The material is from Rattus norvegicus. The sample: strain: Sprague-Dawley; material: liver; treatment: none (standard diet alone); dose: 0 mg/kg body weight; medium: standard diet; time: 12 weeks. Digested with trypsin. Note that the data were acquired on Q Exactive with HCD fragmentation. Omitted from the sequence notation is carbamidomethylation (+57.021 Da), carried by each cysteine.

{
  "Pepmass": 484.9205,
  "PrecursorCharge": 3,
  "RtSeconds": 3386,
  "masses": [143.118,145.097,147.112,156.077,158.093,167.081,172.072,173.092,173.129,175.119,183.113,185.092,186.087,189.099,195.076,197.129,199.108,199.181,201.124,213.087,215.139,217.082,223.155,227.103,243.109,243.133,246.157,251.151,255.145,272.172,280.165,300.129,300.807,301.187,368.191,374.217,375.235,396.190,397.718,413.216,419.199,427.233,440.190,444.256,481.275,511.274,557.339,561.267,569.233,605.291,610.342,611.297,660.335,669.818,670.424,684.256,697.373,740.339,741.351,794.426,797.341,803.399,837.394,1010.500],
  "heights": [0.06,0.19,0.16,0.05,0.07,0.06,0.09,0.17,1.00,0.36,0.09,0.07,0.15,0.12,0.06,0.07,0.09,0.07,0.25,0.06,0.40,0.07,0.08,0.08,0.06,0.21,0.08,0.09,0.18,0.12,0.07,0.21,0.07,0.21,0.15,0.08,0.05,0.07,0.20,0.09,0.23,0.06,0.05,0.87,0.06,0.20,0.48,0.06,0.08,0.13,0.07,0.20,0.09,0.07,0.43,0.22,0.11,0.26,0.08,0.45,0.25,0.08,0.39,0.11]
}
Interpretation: SILETDPSVHQAR [99%]
Modified residues: none
Elemental formula: C61H101N19O22
Bond coverage: 9 of 12
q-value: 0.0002
Neutral mass: 1451.740 Da
Fragment assignments:
158.093,y1-NH3
173.129,a2
175.119,y1
183.113,b2-H2O
201.124,b2
246.157,y2
374.217,y3
397.718,y7^2
511.274,y4
561.267,y10-H2O^2
610.342,y5
697.373,y6
794.426,y7
1010.500,y9
Apparently also in the isolation window: GGGQIIPTAR, charge 2, m/z 485.28; its peaks: b3 172.072, b4 300.129, b5 413.216, y4 444.256, y5 557.339, y6 670.424